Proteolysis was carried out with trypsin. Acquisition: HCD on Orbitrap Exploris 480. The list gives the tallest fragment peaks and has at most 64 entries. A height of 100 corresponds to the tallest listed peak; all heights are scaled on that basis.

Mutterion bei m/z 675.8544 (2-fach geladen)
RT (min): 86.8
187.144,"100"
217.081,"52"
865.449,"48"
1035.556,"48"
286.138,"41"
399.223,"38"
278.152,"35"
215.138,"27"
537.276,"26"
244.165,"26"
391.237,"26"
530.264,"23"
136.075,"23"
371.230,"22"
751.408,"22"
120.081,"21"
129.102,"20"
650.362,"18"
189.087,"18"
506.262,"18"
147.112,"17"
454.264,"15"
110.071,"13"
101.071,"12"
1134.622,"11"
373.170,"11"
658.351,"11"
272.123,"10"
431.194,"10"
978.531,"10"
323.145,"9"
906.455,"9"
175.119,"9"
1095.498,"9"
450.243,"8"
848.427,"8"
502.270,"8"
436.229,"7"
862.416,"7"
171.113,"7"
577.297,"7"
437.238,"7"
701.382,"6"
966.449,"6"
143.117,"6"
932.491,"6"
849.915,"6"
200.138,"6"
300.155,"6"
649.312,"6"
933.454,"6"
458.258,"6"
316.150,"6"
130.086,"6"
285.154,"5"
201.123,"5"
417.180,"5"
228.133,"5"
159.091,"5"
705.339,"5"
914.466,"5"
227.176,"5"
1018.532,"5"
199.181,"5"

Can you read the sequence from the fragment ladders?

Since the precursor at m/z 675.8544 has charge 2+, its neutral mass is 1349.694 Da.

y ions read from the C-terminal end; the starting point is water plus a proton (19.018):
y1 175.119: +156.101 = R
y ion 450.243: +275.124 = a gap (could be F + Q, or K + M(+15.99), in either order)
y ion 537.276: +87.033 = S
y ion 650.362: +113.086 = L/I
y ion 751.408: +101.046 = T
y ion 865.449: +114.041 = N
y ion 978.531: +113.082 = L/I
y ion 1035.556: +57.025 = G
y ion 1134.622: +99.066 = V
Delta mass, final y ion to intact peptide (MH+): 216.08 = a gap (could be D + T, or E + S, in either order)

b ladder as read from the N-terminus, with a proton (1.007) as the base:
b2 217.081: +216.074 = a gap (could be D + T, or E + S, in either order)
b3 316.150: +99.069 = V
b4 373.170: +57.020 = G

Together the steps give <216.074>VGLNTLS<275.124>R, with each open stretch written as its mass. L is written for L/I.

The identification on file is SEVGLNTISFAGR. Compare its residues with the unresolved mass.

- SE: calculated 216.075, observed 216.074
- FAG: calculated 275.127, observed 275.124
Total: 1349.694 Da calculated, 1349.694 Da from the precursor.

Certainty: 99%
Interpreted peaks: 120.081: imm F, 175.119: y1, 189.087: a2, 217.081: b2, 285.154: internal-GLN, 286.138: internal-EVG, 316.150: b3, 373.170: b4, 399.223: internal-EVGL, 450.243: y4, 537.276: y5, 650.362: y6, 751.408: y7, 848.427: y8-NH3, 865.449: y8, 978.531: y9, 1018.532: y10-NH3, 1035.556: y10, 1134.622: y11